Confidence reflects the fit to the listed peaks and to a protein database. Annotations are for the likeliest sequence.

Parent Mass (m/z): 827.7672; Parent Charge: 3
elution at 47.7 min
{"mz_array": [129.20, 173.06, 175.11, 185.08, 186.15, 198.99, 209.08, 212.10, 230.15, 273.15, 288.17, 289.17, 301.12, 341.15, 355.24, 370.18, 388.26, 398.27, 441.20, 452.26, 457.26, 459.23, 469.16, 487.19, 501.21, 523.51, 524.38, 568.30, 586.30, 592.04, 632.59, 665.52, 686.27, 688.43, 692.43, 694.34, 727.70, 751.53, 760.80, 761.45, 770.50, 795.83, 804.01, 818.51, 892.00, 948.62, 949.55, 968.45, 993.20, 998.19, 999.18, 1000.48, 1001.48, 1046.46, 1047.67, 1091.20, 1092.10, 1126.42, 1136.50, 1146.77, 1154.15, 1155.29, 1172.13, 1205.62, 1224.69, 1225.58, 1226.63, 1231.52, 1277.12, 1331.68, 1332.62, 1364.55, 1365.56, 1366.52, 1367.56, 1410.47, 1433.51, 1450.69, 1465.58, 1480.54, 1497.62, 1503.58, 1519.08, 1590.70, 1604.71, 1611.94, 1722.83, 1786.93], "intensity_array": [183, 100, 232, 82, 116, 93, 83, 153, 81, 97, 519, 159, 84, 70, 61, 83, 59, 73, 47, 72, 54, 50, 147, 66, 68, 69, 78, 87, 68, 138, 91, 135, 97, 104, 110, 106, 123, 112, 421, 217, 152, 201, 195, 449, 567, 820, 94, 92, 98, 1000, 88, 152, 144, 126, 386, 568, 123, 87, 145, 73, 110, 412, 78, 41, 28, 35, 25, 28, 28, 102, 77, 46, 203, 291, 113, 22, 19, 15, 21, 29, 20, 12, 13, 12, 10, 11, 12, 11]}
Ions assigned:
y1 +R 175.11
y3 2+ +LE 209.08
y12 2+ 692.43
y13 2+ +H 760.80
y14 2+ +D 818.51
y15 2+ +F 892.00
y16 2+ +L 948.62
y17 2+ +V 998.19
y18 2+ +V 1047.67
y19 2+ +S 1091.20
y20 2+ +A 1126.42
y20 3+ 751.53
y21 2+ +G 1155.29
y21 3+ 770.50
y22 2+ +T 1205.62
b2 +AT 173.06
b3 +G 230.15
b4 +A 301.12
b5 +S 388.26
b6 +V 487.19
b7 +V 586.30
b22 2+ 1154.15
b3-H2O 212.10
b5-H2O 370.18
b6-H2O 469.16
b7-H2O 568.30
a4 273.15
a6 459.23
Hits:
1. ATGASVVLFDHALSPAQERNLER - very high, 99%
Modified residues: none
Chemical formula: C107H173N33O35
Error: +1.0 ppm
Explained intensity: 54%
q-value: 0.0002
Observed mass: 2480.280 Da
Residues the ladder does not order: A12-N20, L21-E22

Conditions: The peptides result from digestion with trypsin. How were the spectra acquired? On Orbitrap Fusion, using HCD. The fragment scans are low resolution (about ±0.5 m/z).